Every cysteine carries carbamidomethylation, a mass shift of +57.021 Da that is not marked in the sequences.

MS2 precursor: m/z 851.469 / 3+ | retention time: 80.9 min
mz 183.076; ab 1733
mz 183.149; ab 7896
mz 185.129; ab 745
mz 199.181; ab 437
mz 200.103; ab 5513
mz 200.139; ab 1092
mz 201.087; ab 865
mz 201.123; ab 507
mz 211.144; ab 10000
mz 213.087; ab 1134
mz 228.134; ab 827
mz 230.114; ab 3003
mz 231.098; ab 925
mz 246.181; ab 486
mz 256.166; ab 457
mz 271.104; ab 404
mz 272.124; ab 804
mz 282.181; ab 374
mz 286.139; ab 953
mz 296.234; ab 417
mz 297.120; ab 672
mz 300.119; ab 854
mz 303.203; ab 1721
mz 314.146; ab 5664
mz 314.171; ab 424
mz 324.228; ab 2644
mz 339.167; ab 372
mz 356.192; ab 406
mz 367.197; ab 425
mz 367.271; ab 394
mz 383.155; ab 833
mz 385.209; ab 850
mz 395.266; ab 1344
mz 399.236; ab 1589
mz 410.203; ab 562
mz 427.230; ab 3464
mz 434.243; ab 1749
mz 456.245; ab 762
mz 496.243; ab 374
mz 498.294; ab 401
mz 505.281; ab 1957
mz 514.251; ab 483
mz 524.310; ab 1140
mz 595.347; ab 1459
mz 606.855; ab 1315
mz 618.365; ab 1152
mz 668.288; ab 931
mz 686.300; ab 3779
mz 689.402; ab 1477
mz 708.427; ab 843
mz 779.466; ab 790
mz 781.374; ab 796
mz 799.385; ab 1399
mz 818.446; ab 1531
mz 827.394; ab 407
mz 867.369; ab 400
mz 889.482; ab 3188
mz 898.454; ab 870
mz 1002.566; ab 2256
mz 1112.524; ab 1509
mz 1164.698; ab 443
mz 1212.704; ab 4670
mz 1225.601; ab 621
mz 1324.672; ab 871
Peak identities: 246.181 (y(2) +VK), 303.203 (y(3) +G), 434.243 (y(4) +M), 505.281 (y(5) +A), 618.365 (y(6) +L), 689.402 (y(7) +A), 818.446 (y(8) +E), 889.482 (y(9) +A), 1002.566 (y(10) +I), 200.103 (b(2) +AQ), 314.146 (b(3) +N), 427.230 (b(4) +L), 827.394 (b(8)), 1112.524 (b(11) +LGD), 1225.601 (b(12) +L), 1324.672 (b(13) +V), 183.076 (b(2)-NH3), 297.120 (b(3)-NH3), 410.203 (b(4)-NH3), 399.236 (a(4)), 256.166 (internal-ALA), 272.124 (internal-AEA), 286.139 (internal-LGD), 300.119 (internal-PDS), 314.171 (internal-IAE), 356.192 (internal-QNL), 385.209 (internal-GDLV), 514.251 (internal-PDSTL)
Call: AQNLPDSTLGDLVP(ox)LIAEALAMGVK
Chance of being right: 50%
Other candidates: AQNLP(ox)DSTLGDLVPLIAEALAMGVK [35%]
These differ only in where the modification sits.
Observed mass: 2551.385 Da

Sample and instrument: The enzyme used for digestion was trypsin. For these measurements the instrument was Q Exactive and fragmentation was done by HCD.